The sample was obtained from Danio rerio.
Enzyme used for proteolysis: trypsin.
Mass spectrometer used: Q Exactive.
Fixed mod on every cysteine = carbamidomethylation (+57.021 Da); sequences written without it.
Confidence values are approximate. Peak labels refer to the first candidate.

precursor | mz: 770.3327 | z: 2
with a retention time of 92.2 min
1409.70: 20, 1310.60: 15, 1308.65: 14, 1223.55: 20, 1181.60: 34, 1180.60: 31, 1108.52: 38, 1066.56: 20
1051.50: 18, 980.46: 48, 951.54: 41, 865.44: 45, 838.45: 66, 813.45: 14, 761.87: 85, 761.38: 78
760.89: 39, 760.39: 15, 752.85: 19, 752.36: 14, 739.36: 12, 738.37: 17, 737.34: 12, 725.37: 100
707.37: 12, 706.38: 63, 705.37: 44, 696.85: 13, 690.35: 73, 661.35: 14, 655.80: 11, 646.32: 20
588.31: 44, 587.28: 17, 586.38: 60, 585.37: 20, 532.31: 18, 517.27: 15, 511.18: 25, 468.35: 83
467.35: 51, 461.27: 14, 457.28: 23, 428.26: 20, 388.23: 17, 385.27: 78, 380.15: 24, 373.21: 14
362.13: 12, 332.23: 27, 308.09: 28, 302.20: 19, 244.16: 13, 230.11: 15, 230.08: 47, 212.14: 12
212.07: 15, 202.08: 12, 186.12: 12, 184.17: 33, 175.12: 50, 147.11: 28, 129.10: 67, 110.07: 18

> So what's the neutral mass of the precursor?
From (m/z − 1.00728) × 2 we get 1538.651 Da.

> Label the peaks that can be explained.
129.10 is y1-H2O; 980.46 is y9; 230.08 is b2; 865.44 is y8; 1108.52 is y11; 147.11 is y1; 332.23 is y3; 1223.55 is y12; 532.31 is y5; 1051.50 is y10; 212.07 is b2-H2O; 1310.60 is y13; 461.27 is y4; 661.35 is y6; 202.08 is a2; 655.80 is y13++

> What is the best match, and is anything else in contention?
DNSDGADGFEAEGKK, secure, 99%

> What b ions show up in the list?
b2.